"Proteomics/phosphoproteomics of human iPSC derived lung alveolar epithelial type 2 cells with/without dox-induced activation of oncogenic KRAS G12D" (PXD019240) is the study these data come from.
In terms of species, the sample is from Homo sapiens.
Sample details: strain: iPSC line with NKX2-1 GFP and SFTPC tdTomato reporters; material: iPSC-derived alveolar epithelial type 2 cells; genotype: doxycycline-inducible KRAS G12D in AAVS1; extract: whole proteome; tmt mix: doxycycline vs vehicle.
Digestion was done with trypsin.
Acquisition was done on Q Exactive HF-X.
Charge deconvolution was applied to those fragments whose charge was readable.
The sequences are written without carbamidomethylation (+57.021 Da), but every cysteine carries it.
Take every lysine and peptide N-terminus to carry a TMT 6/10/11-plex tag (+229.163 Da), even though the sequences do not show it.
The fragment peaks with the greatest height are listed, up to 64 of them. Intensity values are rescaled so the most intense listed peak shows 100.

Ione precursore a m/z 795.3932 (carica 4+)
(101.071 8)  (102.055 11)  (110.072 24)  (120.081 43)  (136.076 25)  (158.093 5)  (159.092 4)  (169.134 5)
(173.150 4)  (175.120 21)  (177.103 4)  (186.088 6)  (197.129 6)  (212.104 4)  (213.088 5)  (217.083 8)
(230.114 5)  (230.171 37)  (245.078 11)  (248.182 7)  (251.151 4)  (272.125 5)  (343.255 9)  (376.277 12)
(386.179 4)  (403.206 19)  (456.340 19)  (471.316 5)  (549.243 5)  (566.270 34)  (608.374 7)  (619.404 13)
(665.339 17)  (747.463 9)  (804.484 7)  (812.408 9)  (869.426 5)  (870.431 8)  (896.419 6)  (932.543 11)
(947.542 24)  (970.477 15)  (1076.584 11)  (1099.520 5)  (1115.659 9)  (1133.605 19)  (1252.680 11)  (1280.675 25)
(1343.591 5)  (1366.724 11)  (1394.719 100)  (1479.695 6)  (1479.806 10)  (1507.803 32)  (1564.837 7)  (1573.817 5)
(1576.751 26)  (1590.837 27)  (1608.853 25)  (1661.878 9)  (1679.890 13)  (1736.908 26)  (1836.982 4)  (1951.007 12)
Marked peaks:
mz,ion
175.120,y(1) +R
403.206,y(4) +GGN
566.270,y(5) +Y
665.339,y(6) +V
812.408,y(7) +F
869.426,y(8) +G
970.477,y(9) +T
1099.520,y(10) +E
1343.591,y(12) +DE
947.542,b(4)
1076.584,b(5) +E
1133.605,b(6) +G
1280.675,b(7) +F
1394.719,b(8) +N
1507.803,b(9) +I
1608.853,b(10) +T
1679.890,b(11) +A
1736.908,b(12) +G
1951.007,b(14) +VD
158.093,y(1)-NH3
386.179,y(4)-NH3
549.243,y(5)-NH3
1590.837,b(10)-H2O
1661.878,b(11)-H2O
1252.680,a(7)
1366.724,a(8)
1479.806,a(9)
212.104,internal-TAG-H2O
217.083,internal-DE-CO
230.114,internal-TAG
245.078,internal-DE
272.125,internal-GVD
102.055,imm E
120.081,imm F
136.076,imm Y
230.171,intact tag
Best candidate: NMKDEGFNITAGVDEETGFVYGGNR
Probability: 0.99
PTMs: only the fixed ones | Theoretical neutral mass: 3177.5443 Da | Precursor error: -0.2 ppm | Bonds covered: 19 of 24 | Source protein: Glycogen debranching enzyme (AGL, P35573) | Location: 1229-1253 | Protein's organism: Homo sapiens | Precursor neutral mass: 3177.544 Da | Order taken from the database: N1-D4, G22-N24